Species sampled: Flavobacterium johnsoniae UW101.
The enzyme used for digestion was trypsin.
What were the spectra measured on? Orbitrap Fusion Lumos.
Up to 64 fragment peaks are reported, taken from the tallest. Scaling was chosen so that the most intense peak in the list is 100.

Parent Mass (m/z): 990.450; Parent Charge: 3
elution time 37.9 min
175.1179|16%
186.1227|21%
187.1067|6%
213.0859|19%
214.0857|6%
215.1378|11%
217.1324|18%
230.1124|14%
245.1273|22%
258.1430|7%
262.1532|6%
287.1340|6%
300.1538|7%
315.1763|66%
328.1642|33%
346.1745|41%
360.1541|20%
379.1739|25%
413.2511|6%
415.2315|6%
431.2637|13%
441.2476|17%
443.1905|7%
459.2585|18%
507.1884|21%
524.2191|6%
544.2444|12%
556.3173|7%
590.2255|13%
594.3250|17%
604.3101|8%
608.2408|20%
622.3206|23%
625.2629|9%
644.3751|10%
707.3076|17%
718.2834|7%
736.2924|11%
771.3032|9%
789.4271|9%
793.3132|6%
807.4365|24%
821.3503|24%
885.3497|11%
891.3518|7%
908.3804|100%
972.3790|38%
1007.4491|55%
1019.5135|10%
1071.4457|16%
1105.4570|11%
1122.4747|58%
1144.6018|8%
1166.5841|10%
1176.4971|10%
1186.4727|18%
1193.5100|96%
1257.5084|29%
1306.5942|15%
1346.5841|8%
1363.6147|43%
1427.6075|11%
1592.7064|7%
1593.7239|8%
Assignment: GKPFTLYPDFM[Oxidation]TQGIADVSNYNDGM[Oxidation]R
Confidence: very strong
Also possible: n/a
Chemical formula: C130H193N33O43S2
Monoisotopic mass: 2968.3371 Da
Share of listed intensity explained: 77%
Cleavages seen: 15 of 25
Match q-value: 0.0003
Measured neutral mass: 2968.328 Da
Order not fixed by the main ion series: G1-K2, P3-L6, P8-D9, M11-Q13, G14-I15, N22-D23, G24-M25
Peak labels: y8-CH4SO 908.3804, y11-CH4SO 1193.5100, y3-CH4SO 315.1763, y10-CH4SO 1122.4747, y9-CH4SO 1007.4491, y13-CH4SO 1363.6147, internal PFT 346.1745, y8 972.3790, internal PFT-H2O 328.1642, y11 1257.5084, y3 379.1739, y7-CH4SO 821.3503, b7 807.4365, internal PFTLY 622.3206, internal PDFM[Oxidation] 507.1884, b2 186.1227, internal PDF 360.1541, y5 608.2408, internal PFTL 459.2585, y10 1186.4727, y6-CH4SO 707.3076, y9 1071.4457, y1 175.1179, y12-CH4SO 1306.5942, y5-CH4SO 544.2444, y13 1427.6075, internal PDFM[Oxidation]TQ 736.2924, y7 885.3497, b6 644.3751, b9 1019.5135, b10 1166.5841, b7-H2O 789.4271, y6 771.3032, internal IAD 300.1538, internal TQG 287.1340